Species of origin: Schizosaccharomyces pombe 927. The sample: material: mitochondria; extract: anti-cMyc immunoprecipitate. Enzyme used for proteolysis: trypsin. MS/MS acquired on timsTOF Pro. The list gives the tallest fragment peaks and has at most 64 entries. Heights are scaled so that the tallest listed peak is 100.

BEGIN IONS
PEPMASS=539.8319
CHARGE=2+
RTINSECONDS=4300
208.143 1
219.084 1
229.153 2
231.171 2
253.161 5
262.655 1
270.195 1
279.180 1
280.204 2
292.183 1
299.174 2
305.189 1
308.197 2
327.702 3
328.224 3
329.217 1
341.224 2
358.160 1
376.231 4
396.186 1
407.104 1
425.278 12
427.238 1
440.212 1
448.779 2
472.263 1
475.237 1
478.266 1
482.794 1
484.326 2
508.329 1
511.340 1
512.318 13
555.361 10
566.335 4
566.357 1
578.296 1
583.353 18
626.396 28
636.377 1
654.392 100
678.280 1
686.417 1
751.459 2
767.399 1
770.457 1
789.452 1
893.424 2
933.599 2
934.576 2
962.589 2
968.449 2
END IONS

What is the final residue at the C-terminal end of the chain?
Residue: valine (V).

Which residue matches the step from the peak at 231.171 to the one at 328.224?
Delta = 97.053; match: proline (P) (residue mass 97.053).

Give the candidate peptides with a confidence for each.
{"IRIEAAPPLV": "99%"}

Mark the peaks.
231.171 [y2], 270.195 [b2], 292.183 [b5(2+)], 308.197 [int PPL], 327.702 [b6(2+)], 328.224 [y3], 376.231 [b7(2+)], 425.278 [y4], 484.326 [a4], 512.318 [b4], 555.361 [a5], 566.335 [b5-17], 583.353 [b5], 636.377 [b6-18], 654.392 [b6], 751.459 [b7]

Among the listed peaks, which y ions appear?
y2, y3 and y4.

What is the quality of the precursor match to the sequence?
Theoretical m/z 539.8346; mass error -5.0 ppm.